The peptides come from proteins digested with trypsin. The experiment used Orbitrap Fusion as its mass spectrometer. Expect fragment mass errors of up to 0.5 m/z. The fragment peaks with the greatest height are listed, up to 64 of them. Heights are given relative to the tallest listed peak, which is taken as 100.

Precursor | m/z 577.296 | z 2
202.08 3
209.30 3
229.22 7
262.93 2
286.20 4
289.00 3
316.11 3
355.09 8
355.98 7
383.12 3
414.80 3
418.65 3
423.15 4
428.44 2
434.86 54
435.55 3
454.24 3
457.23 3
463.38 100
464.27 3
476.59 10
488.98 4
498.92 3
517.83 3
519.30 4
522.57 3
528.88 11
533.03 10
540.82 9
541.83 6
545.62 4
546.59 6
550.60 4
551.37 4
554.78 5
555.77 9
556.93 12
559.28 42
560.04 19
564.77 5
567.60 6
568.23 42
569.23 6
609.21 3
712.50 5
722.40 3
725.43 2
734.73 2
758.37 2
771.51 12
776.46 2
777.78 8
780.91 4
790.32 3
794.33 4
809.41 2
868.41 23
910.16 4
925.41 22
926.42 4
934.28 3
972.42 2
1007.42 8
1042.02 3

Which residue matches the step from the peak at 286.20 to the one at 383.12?
The distance between the peaks is 96.92, which fits the residue mass of proline (P), 97.05.

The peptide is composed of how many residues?
It contains 11 residues.

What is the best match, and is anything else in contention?
  DLGPPEQAAQK (confidence 99%)

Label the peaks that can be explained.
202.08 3 unknown
209.30 3 unknown
229.22 7 b2
262.93 2 unknown
286.20 4 b3
289.00 3 unknown
316.11 3 unknown
355.09 8 a4
355.98 7 unknown
383.12 3 b4
414.80 3 unknown
418.65 3 unknown
423.15 4 unknown
428.44 2 unknown
434.86 54 y8^2
435.55 3 unknown
454.24 3 unknown
457.23 3 unknown
463.38 100 y9^2
464.27 3 unknown
476.59 10 unknown
488.98 4 unknown
498.92 3 unknown
517.83 3 unknown
519.30 4 unknown
522.57 3 unknown
528.88 11 unknown
533.03 10 unknown
540.82 9 unknown
541.83 6 unknown
545.62 4 unknown
546.59 6 unknown
550.60 4 unknown
551.37 4 unknown
554.78 5 unknown
555.77 9 unknown
556.93 12 unknown
559.28 42 unknown
560.04 19 unknown
564.77 5 unknown
567.60 6 unknown
568.23 42 parent-H2O^2
569.23 6 unknown
609.21 3 b6
712.50 5 unknown
722.40 3 unknown
725.43 2 unknown
734.73 2 unknown
758.37 2 unknown
771.51 12 y7
776.46 2 unknown
777.78 8 unknown
780.91 4 unknown
790.32 3 b8-H2O
794.33 4 unknown
809.41 2 unknown
868.41 23 y8
910.16 4 unknown
925.41 22 y9
926.42 4 y9 13C
934.28 3 unknown
972.42 2 unknown
1007.42 8 b10
1042.02 3 unknown

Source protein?
PsbP C-terminal domain-containing protein (KP509_27G030500, A0A8T2RHN6), residues 144 to 154.

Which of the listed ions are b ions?
b2, b3, b4, b6 and b10.